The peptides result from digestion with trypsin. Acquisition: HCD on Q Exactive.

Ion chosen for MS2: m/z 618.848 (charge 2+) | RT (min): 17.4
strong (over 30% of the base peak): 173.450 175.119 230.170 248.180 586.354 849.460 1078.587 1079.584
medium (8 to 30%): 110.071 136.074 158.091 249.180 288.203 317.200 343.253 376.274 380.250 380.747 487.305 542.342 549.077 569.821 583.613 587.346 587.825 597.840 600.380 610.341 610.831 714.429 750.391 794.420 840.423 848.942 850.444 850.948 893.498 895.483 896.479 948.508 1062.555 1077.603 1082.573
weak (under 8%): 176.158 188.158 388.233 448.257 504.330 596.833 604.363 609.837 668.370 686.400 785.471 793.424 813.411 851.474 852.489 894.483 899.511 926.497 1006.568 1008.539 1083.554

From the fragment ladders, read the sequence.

The precursor appears at m/z 618.848 with charge 2+; its neutral mass is 1235.681 Da.

In the y series, reading runs from the C-terminus and begins at water plus a proton (19.018):
y1 175.119: +156.101 = R
y? 750.391: +575.272 = an unassigned stretch
y? 849.460: +99.069 = V
Gap between the last y ion and the whole peptide (MH+): 387.23 = maybe A + S, or G + T, after taking off the terminal +229.16; order not shown

Take a proton (1.007) as the start and read the b series from the N-terminus:
b1 317.200: +316.193 = S with the terminal +229.16
b2 388.233: +71.033 = A
b3 487.305: +99.072 = V
b4 600.380: +113.075 = L/I
b5 714.429: +114.049 = N
b6 785.471: +71.042 = A
b7 899.511: +114.040 = N
Last b -> MH+ - H2O (whole peptide): 319.17 = maybe R + Y; order not shown

Across the two ladders, b 899.511 to the complement of y 175.119: 163.07 = Y

Result: [TMT6plex]-SAVINANYR, 1235.683 Da (calculated). Caveat: nothing in these steps tells L from I.

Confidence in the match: very high, 99%
Peaks accounted for:
- y1, 175.119
- y6, 750.391
- y7, 849.460
- b1, 317.200
- b2, 388.233
- b3, 487.305
- b4, 600.380
- b5, 714.429
- b6, 785.471
- b7, 899.511
- y1-17, 158.091
- p-18^2, 609.837
- p-17^2, 610.341
- imm Y, 136.074
- tag ion, 230.170